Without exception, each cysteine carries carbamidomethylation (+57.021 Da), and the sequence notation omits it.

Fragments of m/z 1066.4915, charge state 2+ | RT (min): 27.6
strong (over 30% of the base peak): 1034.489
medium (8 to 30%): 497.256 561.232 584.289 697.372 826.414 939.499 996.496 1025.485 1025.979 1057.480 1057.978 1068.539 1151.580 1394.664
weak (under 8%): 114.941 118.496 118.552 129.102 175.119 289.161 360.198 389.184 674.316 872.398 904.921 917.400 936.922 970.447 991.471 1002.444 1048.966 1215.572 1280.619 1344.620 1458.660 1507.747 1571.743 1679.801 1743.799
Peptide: KMEGDLNEM[Oxidation]EIQ[Deamidated]LSHANR, 99%
PTMs: oxidation on M9 and deamidation on Q12
Formula: C86H142N26O33S2
Monoisotopic mass: 2130.9674 Da
Precursor mass error: +0.5 ppm
Share of listed intensity explained: 83%
Order not shown by the fragments: G4-D5
Peak identities: 175.12 [y1], 289.16 [y2], 360.20 [y3], 389.18 [b3], 497.26 [y4], 561.23 [b5], 584.29 [y5], 674.32 [b6], 697.37 [y6], 826.41 [y7], 872.40 [y15++], 904.92 [y16-CH4SO++], 917.40 [b8], 936.92 [y16++], 939.50 [y8], 970.45 [y17-CH4SO++], 1002.44 [y17++], 1034.49 [parent-CH4SO++], 1057.48 [parent-H2O++], 1057.98 [parent-NH3++], 1068.54 [y9], 1151.58 [y10-CH4SO], 1215.57 [y10], 1280.62 [y11-CH4SO], 1344.62 [y11], 1394.66 [y12-CH4SO], 1458.66 [y12], 1507.75 [y13-CH4SO], 1571.74 [y13], 1679.80 [y15-CH4SO], 1743.80 [y15]

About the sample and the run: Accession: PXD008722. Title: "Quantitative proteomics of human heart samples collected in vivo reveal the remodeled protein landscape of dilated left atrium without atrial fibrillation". Organism: Homo sapiens. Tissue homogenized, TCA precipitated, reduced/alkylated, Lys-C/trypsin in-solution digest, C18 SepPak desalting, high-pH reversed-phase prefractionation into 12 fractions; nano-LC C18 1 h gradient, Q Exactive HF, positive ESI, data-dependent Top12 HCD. Cleavage enzyme: trypsin. These are HCD spectra.